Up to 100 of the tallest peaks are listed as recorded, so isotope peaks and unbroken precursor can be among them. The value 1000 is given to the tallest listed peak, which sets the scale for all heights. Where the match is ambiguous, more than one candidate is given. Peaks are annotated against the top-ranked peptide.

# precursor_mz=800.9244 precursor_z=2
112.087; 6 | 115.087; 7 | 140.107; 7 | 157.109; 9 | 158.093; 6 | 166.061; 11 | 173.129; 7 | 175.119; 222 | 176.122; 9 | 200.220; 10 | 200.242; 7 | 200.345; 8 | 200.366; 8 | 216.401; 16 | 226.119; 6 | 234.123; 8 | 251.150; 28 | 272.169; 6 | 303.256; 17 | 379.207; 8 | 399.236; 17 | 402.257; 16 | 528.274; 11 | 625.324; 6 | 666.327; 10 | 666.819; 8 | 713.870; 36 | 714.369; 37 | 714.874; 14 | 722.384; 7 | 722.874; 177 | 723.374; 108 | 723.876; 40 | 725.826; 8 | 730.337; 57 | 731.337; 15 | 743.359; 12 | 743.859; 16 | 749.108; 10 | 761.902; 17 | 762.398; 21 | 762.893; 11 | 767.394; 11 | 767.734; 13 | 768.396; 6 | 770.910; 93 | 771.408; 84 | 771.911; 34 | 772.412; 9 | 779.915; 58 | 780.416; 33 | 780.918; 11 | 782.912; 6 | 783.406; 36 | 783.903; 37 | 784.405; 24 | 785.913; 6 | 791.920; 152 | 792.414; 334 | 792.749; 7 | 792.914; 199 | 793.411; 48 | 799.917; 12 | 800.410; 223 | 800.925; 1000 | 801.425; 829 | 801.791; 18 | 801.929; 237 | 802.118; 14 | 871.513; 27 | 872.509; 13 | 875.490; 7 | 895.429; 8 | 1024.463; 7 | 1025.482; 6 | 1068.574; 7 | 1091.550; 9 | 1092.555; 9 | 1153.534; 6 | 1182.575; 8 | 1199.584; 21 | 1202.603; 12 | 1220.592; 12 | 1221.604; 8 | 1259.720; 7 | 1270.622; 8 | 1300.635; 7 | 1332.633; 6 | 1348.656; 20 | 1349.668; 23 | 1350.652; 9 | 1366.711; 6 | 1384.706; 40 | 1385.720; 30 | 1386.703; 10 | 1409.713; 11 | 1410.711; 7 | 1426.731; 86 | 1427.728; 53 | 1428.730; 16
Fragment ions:
m/z 175.12: y1
m/z 402.26: y3
m/z 871.51: y7
m/z 1202.60: y10
m/z 666.33: y11 2+
m/z 722.87: y12 2+
m/z 399.24: b3
m/z 528.27: b4
m/z 730.34: b6
m/z 1199.58: b10
m/z 1270.62: b11
m/z 1426.73: b12
m/z 713.87: b12 2+
m/z 157.11: y1-H2O
m/z 158.09: y1-NH3
m/z 714.37: y12-NH3 2+
m/z 1182.58: b10-NH3
m/z 1409.71: b12-NH3
m/z 791.92: parent-H2O 2+
m/z 792.41: parent-NH3 2+
m/z 800.93: parent 2+
m/z 112.09: R-NH3 immonium
m/z 176.12: y1 iso1
m/z 714.87: y12-NH3 2+ iso1
m/z 723.37: y12 2+ iso1
m/z 723.88: y12 2+ iso2
m/z 731.34: b6 iso1
m/z 792.91: parent-NH3 2+ iso1
m/z 793.41: parent-NH3 2+ iso2
m/z 801.43: parent 2+ iso1
m/z 801.93: parent 2+ iso2
m/z 872.51: y7 iso1
m/z 1410.71: b12-NH3 iso1
m/z 1427.73: b12 iso1
m/z 1428.73: b12 iso2
Sequences that fit:
* RLEESDVLQEARR (0.99)
Modifications: none
Chemical formula: C65H113N23O24
Calculated monoisotopic mass: 1599.8329 Da
Error: +0.9 ppm
Explained intensity: 76%
Bonds covered: 8 of 12
Protein's organism: Homo sapiens
Observed mass: 1599.834 Da
Residues the ladder does not order: S5-D6, V7-E10

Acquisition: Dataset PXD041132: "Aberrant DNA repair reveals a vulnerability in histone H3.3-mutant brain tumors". Material from Homo sapiens was analysed. The study asks how pediatric glioma histone H3.3 mutations (K27M, G34R, G34V) affect histone modifications alongside aberrant DNA repair. U2OS cells expressing SNAP-tagged wild-type or mutant H3.3 were extracted, and histone bands were profiled for post-translational modifications by label-free LC-MS/MS, with solvent blanks included. Sample conditions: strain: U2OS; material: cells (histone gel bands from total extract). The protease used was trypsin. Note that the data were acquired on Q Exactive HF with HCD fragmentation.